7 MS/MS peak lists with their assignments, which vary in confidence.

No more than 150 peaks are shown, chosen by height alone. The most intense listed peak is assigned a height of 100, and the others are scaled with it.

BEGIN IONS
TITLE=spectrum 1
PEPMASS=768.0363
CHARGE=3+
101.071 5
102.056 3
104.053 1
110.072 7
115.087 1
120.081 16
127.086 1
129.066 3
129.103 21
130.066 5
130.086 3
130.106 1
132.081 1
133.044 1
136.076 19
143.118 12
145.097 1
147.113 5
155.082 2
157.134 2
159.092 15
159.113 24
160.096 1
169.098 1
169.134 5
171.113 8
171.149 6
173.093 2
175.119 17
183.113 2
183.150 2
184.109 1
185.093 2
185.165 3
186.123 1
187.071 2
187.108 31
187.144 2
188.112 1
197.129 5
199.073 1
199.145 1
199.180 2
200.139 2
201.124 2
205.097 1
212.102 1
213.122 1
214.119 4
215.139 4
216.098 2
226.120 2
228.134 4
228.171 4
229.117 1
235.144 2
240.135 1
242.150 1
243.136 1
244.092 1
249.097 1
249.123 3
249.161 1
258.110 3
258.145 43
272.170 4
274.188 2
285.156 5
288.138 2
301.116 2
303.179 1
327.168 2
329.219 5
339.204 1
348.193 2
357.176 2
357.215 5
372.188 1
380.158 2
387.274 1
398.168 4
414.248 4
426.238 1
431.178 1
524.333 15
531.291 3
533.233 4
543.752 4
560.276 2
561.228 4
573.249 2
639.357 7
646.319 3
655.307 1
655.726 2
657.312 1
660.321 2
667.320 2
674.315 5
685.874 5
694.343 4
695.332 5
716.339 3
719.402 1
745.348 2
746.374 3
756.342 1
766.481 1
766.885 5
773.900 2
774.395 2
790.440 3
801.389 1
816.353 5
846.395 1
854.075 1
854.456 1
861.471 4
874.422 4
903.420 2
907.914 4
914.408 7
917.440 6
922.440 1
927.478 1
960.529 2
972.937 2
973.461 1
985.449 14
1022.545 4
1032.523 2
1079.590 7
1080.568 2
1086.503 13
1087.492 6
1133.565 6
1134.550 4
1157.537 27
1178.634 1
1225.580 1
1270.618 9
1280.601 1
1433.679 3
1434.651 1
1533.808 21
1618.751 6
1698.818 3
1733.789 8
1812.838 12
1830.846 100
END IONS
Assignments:
- 175.119: y1
- 274.188: y2
- 387.274: y3
- 524.333: y4
- 639.357: y5
- 914.408: y7
- 985.449: y8
- 1086.503: y9
- 543.752: y9²⁺
- 1157.537: y10
- 1270.618: y11
- 1433.679: y12
- 1618.751: y14
- 1733.789: y15
- 1830.846: y16
- 972.937: y17²⁺
- 187.108: b2
- 258.145: b3
- 357.215: b4
- 1812.838: y16-H2O
- 169.098: b2-H2O
- 240.135: b3-H2O
- 339.204: b4-H2O
- 159.113: a2
- 329.219: a4
- 143.118: internal-VA-CO
- 145.097: internal-AT-CO
- 155.082: internal-AT-H2O
- 171.113: internal-VA
- 173.093: internal-AT
- 184.109: internal-NP-CO
- 186.123: internal-VN-CO
- 212.102: internal-NP
- 214.119: internal-VN
- 285.156: internal-AVN
- 301.116: internal-N(deam)GQ
- 348.193: internal-YLA
- 398.168: internal-PN(deam)GQ
- 561.228: internal-PN(deam)GQY
- 674.315: internal-PN(deam)GQYL
- 101.071: Q immonium
- 110.072: H immonium
- 133.044: C(cam) immonium
- 136.076: Y immonium
- 188.112: b2+i
Candidate sequences:
1. SVAVNPN(deam)GQYLATAC(cam)DDHLVR picked at isotope +1 (very likely)

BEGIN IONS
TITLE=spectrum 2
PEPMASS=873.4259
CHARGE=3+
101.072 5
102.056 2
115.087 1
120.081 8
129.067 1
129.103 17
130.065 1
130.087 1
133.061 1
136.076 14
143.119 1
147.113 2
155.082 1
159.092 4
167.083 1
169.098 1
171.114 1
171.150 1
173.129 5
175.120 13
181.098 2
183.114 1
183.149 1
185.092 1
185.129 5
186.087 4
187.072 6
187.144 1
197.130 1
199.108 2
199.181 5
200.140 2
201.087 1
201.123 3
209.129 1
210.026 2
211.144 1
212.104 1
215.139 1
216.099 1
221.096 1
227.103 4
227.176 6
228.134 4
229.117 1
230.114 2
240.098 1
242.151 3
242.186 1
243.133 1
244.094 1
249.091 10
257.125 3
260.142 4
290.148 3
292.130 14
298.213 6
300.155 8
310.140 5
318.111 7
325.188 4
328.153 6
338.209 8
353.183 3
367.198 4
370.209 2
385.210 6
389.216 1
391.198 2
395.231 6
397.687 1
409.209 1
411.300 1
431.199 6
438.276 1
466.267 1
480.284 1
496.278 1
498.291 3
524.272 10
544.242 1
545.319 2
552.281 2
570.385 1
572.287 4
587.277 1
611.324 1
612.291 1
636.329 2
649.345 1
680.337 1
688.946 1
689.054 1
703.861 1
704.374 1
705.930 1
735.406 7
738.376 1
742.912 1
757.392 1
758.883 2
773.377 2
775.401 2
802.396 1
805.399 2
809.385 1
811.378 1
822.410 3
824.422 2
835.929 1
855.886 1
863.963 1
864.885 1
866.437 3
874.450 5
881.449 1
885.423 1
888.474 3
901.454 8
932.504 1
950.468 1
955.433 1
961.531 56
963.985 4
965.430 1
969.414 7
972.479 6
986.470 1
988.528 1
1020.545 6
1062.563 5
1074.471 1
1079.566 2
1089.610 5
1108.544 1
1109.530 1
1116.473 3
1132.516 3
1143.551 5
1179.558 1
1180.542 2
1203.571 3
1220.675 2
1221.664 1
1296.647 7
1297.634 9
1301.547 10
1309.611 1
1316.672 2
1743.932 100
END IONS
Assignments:
- 175.120: y1
- 290.148: y2
- 389.216: y3
- 552.281: y4
- 680.337: y5
- 809.385: y6
- 969.414: y7
- 1116.473: y8
- 1301.547: y10
- 292.130: b2
- 391.198: b3
- 775.401: b7
- 888.474: b8
- 855.886: y14-NH3²⁺
- 757.392: b7-H2O
- 101.072: Q immonium
- 102.056: E immonium
- 120.081: F immonium
- 136.076: Y immonium
Candidate sequences:
1. YQVPSSIIPETVGQFC(cam)EQYVDR picked at isotope +3 (near certain)

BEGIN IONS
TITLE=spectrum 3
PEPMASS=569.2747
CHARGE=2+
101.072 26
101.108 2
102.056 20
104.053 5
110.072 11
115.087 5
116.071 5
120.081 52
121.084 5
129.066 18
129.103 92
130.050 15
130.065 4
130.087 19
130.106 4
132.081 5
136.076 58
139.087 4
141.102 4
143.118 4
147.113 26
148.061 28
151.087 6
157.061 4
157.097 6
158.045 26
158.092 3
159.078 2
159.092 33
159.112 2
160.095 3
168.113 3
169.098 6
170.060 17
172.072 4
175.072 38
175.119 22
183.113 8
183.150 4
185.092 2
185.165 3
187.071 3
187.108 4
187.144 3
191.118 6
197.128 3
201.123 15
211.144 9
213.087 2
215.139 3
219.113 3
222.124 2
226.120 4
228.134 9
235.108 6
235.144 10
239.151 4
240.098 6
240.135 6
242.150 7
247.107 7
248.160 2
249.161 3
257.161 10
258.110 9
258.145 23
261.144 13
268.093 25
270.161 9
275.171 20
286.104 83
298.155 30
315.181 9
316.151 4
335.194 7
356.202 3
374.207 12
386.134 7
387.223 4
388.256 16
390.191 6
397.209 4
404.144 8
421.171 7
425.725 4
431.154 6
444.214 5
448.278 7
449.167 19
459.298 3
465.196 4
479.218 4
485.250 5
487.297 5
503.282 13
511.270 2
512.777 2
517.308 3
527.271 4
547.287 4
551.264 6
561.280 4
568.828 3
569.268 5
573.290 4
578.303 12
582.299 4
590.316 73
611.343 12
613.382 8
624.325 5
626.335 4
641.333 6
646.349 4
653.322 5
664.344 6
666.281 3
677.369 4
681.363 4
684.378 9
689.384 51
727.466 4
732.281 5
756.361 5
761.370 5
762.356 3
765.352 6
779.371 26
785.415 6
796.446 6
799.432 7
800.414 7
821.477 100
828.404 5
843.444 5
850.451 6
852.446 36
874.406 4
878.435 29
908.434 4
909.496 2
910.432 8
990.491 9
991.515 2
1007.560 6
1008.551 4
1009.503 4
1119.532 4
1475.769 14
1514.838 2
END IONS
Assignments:
- 147.113: y1
- 275.171: y2
- 388.256: y3
- 503.282: y4
- 590.316: y5
- 689.384: y6
- 852.446: y7
- 158.045: b1
- 286.104: b2
- 449.167: b3
- 129.103: y1-H2O
- 130.087: y1-NH3
- 257.161: y2-H2O
- 258.145: y2-NH3
- 573.290: y5-NH3
- 268.093: b2-H2O
- 431.154: b3-H2O
- 732.281: b6-H2O
- 130.050: a1
- 258.110: a2
- 421.171: a3
- 316.151: internal-SDI
- 465.196: internal-YVSD
- 101.072: Q immonium
- 101.108: K immonium
- 102.056: E immonium
- 136.076: Y immonium
Candidate sequences:
1. (fo)-EQYVSDIQK (very likely)

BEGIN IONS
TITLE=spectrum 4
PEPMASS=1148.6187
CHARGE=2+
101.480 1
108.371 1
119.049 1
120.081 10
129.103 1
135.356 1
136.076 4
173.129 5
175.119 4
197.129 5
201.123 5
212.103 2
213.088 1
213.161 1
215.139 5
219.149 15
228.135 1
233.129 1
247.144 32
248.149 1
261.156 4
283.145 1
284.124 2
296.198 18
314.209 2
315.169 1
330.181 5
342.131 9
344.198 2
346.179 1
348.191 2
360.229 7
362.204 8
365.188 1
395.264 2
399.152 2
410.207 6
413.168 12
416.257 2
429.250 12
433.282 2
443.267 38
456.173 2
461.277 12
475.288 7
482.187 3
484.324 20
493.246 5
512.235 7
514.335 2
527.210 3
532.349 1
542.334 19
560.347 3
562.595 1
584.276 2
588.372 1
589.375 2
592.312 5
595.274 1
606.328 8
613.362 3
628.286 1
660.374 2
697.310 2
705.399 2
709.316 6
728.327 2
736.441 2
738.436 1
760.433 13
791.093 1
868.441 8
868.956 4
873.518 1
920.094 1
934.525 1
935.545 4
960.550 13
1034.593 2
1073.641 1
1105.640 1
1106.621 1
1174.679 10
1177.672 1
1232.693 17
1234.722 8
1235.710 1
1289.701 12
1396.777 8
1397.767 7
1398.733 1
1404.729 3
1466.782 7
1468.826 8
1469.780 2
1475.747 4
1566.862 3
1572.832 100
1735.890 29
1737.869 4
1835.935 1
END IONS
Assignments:
- 175.119: y1
- 484.324: y4
- 613.362: y5
- 760.433: y6
- 873.518: y7
- 960.550: y8
- 1073.641: y9
- 1174.679: y10
- 1289.701: y11
- 1404.729: y12
- 1475.747: y13
- 1572.832: y14
- 1735.890: y15
- 868.441: y15²⁺
- 247.144: b2
- 360.229: b3
- 461.277: b4
- 560.347: b5
- 443.267: b4-H2O
- 542.334: b5-H2O
- 705.399: b6-H2O
- 219.149: a2
- 433.282: a4
- 532.349: a5
- 173.129: internal-TV-CO
- 197.129: internal-PV
- 201.123: internal-TV
- 213.161: internal-VL
- 215.139: internal-LT
- 284.124: internal-PAD
- 296.198: internal-VLT-H2O
- 314.209: internal-VLT
- 330.181: internal-SIF-H2O
- 348.191: internal-SIF
- 399.152: internal-PADD
- 120.081: F immonium
- 136.076: Y immonium
- 248.149: b2+i
Candidate sequences:
1. FVLTVYPADDTISIFEPVIR picked at isotope +1 (near certain)

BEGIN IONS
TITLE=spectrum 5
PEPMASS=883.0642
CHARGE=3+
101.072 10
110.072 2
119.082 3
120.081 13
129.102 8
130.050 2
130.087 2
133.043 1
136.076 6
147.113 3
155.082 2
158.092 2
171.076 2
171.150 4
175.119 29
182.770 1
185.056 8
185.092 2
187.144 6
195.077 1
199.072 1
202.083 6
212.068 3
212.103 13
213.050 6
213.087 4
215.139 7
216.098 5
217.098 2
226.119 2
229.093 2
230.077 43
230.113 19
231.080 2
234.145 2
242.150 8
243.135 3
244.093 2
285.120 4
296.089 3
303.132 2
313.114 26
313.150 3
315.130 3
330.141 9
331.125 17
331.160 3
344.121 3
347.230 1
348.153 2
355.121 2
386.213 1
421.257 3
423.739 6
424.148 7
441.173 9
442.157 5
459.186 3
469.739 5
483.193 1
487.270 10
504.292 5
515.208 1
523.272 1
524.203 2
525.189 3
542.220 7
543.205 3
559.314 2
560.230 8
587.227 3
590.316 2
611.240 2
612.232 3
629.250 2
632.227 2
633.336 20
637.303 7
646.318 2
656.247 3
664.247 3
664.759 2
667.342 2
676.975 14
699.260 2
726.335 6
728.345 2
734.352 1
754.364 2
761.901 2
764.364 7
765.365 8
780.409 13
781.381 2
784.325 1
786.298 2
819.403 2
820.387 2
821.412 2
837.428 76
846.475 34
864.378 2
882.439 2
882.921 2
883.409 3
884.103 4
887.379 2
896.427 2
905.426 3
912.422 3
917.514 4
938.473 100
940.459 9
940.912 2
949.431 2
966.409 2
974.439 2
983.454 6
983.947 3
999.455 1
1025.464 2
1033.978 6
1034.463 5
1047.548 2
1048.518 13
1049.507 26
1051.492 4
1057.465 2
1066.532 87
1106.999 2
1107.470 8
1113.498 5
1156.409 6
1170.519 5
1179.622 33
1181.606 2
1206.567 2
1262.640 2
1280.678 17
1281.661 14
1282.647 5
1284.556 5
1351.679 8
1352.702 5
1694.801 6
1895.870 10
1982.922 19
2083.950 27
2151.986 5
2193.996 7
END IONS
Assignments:
- 147.113: y1
- 234.145: y2
- 347.230: y3
- 846.475: y8
- 423.739: y8²⁺
- 917.514: y9
- 1206.567: y11
- 1051.492: b10
- 129.102: y1-H2O
- 130.087: y1-NH3
- 1034.463: b10-NH3
- 101.072: Q immonium
- 110.072: H immonium
- 133.043: C(cam) immonium
Candidate sequences:
1. N(deam)GVGLEHTQNNEM(ox)C(cam)EAPGMTLLSK (long shot)
2. NGVGLEHTQN(deam)NEM(ox)C(cam)EAPGMTLLSK (long shot)

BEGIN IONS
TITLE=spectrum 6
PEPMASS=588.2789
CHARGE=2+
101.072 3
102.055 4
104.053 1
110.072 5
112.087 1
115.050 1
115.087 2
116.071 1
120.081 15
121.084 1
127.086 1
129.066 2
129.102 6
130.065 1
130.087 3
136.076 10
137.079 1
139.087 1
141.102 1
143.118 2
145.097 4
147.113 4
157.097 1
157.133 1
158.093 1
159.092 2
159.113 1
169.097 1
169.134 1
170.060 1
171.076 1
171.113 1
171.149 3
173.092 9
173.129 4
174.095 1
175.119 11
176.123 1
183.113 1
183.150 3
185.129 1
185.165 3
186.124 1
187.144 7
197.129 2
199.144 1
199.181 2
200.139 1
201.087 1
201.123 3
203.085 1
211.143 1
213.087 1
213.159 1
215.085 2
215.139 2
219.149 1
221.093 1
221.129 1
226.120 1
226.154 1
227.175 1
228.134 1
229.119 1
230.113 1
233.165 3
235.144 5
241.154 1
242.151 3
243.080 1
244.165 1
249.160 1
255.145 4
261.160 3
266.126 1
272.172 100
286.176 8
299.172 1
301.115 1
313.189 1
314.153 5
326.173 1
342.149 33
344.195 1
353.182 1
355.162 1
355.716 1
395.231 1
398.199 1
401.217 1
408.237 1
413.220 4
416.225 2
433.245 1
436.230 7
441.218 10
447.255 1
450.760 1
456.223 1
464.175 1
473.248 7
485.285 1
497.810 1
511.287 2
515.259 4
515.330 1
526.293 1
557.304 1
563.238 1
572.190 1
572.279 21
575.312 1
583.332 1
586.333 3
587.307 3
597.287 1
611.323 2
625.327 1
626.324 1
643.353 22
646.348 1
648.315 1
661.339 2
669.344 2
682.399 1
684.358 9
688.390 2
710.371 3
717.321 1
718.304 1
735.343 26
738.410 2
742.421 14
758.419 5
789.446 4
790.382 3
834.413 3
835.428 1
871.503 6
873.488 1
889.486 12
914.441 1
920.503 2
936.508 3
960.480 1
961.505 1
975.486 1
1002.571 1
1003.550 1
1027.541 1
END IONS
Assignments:
- 175.119: y1
- 272.172: y2
- 515.259: y5
- 572.279: y6
- 735.343: y7
- 834.413: y8
- 243.080: b2
- 342.149: b3
- 441.218: b4
- 158.093: y1-NH3
- 255.145: y2-NH3
- 215.085: a2
- 314.153: a3
- 413.220: a4
- 101.072: internal-GA-CO
- 115.050: internal-GG
- 129.066: internal-GA
- 171.149: internal-VV-CO
- 199.144: internal-VV
- 213.087: internal-DP
- 221.093: internal-YG
- 301.115: internal-GGAD
- 112.087: R-NH3 immonium
- 136.076: Y immonium
- 137.079: Y immonium+i
- 176.123: y1+i
Candidate sequences:
1. C(pyrocam)VVVYGGADPR (toss-up)

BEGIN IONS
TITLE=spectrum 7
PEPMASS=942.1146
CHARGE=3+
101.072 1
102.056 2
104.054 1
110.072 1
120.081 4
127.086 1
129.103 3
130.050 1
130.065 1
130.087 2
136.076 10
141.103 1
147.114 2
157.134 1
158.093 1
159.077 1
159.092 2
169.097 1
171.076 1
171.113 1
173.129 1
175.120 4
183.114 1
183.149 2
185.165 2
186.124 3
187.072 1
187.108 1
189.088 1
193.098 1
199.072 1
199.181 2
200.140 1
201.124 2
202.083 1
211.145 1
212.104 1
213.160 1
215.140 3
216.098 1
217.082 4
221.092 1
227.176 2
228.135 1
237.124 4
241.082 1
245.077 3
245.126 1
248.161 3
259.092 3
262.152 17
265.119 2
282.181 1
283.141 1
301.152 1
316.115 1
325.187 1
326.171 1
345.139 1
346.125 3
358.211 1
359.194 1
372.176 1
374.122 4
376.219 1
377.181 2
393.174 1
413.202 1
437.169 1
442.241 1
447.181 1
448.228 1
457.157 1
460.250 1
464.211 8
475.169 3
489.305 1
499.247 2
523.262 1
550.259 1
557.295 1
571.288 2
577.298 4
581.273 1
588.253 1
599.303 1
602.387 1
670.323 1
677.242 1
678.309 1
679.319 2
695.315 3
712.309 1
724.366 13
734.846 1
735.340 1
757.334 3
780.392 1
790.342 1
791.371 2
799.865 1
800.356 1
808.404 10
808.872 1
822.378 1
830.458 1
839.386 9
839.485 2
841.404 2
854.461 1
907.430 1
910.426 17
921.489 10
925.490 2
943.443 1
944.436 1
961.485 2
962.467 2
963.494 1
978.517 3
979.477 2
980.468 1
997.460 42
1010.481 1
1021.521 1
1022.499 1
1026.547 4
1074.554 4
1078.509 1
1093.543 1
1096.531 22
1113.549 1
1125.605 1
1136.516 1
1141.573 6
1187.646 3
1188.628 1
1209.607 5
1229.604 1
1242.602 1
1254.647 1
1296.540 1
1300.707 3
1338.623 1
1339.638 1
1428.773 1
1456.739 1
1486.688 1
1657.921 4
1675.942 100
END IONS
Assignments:
- 175.120: y1
- 262.152: y2
- 377.181: y3
- 464.211: y4
- 577.298: y5
- 724.366: y6
- 839.386: y7
- 910.426: y8
- 997.460: y9
- 1096.531: y10
- 1209.607: y11
- 265.119: b2
- 581.273: b4
- 695.315: b5
- 808.404: b6
- 921.489: b7
- 978.517: b8
- 1141.573: b9
- 571.288: b9²⁺
- 1242.602: b10
- 679.319: b11²⁺
- 1486.688: b12
- 158.093: y1-NH3
- 245.126: y2-NH3
- 447.181: y4-NH3
- 822.378: y7-NH3
- 1078.509: y10-H2O
- 1113.549: y20-H2O²⁺
- 791.371: b6-NH3
- 961.485: b8-NH3
- 670.323: b11-H2O²⁺
- 734.846: b12-H2O²⁺
- 799.865: b13-NH3²⁺
- 237.124: a2
- 159.077: internal-SA
- 169.097: internal-VS-H2O
- 171.113: internal-LG
- 173.129: internal-IS-CO
- 183.114: internal-IS-H2O
- 185.165: internal-LV-CO
- 187.072: internal-AD
- 187.108: internal-VS
- 189.088: internal-TD-CO
- 193.098: internal-GY-CO
- 199.072: internal-TD-H2O
- 199.181: internal-IL-CO
- 200.140: internal-NI-CO
- 201.124: internal-IS
- 213.160: internal-LV
- 217.082: internal-TD
- 221.092: internal-GY
- 227.176: internal-IL
- 228.135: internal-NI
- 241.082: internal-EE-H2O
- 245.077: internal-DE
- 259.092: internal-EE
- 346.125: internal-TDE
- 372.176: internal-EEL
- 374.122: internal-DEE
- 437.169: internal-GYTD
- 475.169: internal-TDEE
- 102.056: E immonium
- 104.054: M immonium
- 120.081: F immonium
- 136.076: Y immonium
Candidate sequences:
1. TYMK(cam)NILGYTDEELVSADFISDSR (likely)
2. TYM(cam)KNILGYTDEELVSADFISDSR (long shot)

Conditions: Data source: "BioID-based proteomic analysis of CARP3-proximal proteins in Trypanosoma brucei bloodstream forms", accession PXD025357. This sample is of Trypanosoma brucei origin. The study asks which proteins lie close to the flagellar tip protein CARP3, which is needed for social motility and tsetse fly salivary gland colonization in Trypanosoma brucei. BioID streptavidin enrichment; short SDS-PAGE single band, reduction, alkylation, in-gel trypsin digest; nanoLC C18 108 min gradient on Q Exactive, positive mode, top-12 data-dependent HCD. Digestion of the proteins employed trypsin. Instrument used: Q Exactive. Note that fragments of known charge are reported as if singly charged.